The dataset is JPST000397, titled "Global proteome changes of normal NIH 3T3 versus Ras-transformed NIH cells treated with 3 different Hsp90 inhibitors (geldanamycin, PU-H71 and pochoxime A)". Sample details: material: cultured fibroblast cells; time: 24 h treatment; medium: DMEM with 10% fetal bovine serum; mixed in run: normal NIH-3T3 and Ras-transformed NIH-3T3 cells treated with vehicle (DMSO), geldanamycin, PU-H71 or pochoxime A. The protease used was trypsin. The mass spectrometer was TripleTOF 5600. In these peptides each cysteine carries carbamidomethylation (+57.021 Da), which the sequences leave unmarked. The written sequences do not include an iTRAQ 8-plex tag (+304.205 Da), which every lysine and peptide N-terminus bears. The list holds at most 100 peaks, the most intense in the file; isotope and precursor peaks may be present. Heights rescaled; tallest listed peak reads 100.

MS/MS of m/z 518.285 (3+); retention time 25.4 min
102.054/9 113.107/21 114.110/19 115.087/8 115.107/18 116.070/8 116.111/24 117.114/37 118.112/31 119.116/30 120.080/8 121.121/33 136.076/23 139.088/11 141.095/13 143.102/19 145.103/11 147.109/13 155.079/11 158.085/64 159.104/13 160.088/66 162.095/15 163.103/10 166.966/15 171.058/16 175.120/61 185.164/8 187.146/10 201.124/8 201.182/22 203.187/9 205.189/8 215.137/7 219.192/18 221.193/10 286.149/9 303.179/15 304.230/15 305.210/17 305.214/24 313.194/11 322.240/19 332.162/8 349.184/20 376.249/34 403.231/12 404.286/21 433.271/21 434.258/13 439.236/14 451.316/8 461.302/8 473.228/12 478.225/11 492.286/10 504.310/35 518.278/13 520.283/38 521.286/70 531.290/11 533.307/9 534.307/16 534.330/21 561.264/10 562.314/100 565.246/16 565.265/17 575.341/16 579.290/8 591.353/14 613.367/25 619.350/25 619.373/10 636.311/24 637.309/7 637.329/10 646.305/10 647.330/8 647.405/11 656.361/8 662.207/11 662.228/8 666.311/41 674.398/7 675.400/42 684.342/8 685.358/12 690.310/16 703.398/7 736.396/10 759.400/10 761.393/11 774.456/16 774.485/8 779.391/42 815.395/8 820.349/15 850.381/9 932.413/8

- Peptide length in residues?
  The peptide has 12 residues.

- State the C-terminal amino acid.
  Arginine, symbol R.

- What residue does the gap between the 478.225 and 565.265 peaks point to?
  The residue matching the gap of 87.040 is serine (S), residue mass 87.032.

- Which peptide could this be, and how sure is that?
  AGELVLTSESSR
How sure: confident

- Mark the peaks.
  y1 +R (175.12), y3 +SS (349.18), y4 +E (478.23), y5 +S (565.27), y6 +T (666.31), y7 +L (779.39), b1 +A (376.25), b2 +G (433.27), b3 +E (562.31), b4 +L (675.40), y3-NH3 (332.16), a4 (647.41), E immonium (102.05), cleaved tag (305.21), reporter ion (113.11), reporter ion (114.11), reporter ion (115.11), reporter ion (116.11), reporter ion (117.11), reporter ion (118.11), reporter ion (119.12), reporter ion (121.12)

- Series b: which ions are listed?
  b1, b2, b3 and b4.

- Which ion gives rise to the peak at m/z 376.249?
  You are looking at b1 at m/z 376.249, which corresponds to the first residue (A), charge 1+.

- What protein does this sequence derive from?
  Large ribosomal subunit protein mL62 (Mrpl58, Q8R035), residues 130 to 141.